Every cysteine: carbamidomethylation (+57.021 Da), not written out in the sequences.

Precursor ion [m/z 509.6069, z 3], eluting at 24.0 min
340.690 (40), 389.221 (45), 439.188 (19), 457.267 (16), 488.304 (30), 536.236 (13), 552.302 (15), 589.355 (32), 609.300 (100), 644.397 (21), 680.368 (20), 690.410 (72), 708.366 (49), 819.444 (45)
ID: TAHELGVETTVIEK
Assignment confidence: 0.90
Other possibilities: none found
Theoretical neutral mass: 1525.7988 Da
Precursor error: +0.1 ppm
Share of listed intensity explained: 71%
Bond coverage: 6 of 13
Neutral mass: 1525.799 Da
Annotation: 439.188 [b4]; 488.304 [y4]; 589.355 [y5]; 609.300 [b6]; 680.368 [a7]; 690.410 [y6]; 708.366 [b7]; 819.444 [y7]

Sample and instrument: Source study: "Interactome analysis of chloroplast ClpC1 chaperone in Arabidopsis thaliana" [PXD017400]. The sample derives from Arabidopsis thaliana. Sample conditions: material: rosette leaf, StrepTactin affinity eluate. Digestion was done with trypsin. Which instrument? Q Exactive.